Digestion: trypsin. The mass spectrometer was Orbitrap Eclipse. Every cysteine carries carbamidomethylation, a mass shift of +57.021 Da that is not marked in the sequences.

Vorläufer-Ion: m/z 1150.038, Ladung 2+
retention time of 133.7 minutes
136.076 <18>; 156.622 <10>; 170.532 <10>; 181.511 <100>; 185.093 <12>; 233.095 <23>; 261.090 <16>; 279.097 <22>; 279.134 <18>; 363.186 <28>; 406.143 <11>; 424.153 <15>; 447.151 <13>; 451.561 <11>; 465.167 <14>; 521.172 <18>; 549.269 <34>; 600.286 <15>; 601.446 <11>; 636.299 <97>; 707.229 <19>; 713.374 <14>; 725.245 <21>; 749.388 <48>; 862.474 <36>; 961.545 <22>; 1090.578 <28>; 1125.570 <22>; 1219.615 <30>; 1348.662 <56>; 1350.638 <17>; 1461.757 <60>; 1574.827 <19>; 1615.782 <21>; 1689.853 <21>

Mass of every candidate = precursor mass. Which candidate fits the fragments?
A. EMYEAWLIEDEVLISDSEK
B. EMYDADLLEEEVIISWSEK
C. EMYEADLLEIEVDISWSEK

EMYDADLLEEEVIISWSEK, labeled B. Compare the matched b and y ions: 3 for A, 15 for B and 6 for C.

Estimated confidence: very high, 99%
Peaks accounted for:
ion	m/z
Imm-Y	136.076
a2	233.095
b2	261.090
YD internal	279.097
y3	363.186
b3-18	406.143
b3	424.153
b4-18	521.172
y4	549.269
y5	636.299
b6-18	707.229
b6	725.245
y6	749.388
y7	862.474
y8	961.545
y9	1090.578
y10	1219.615
y11	1348.662
y12	1461.757
y13	1574.827
y14	1689.853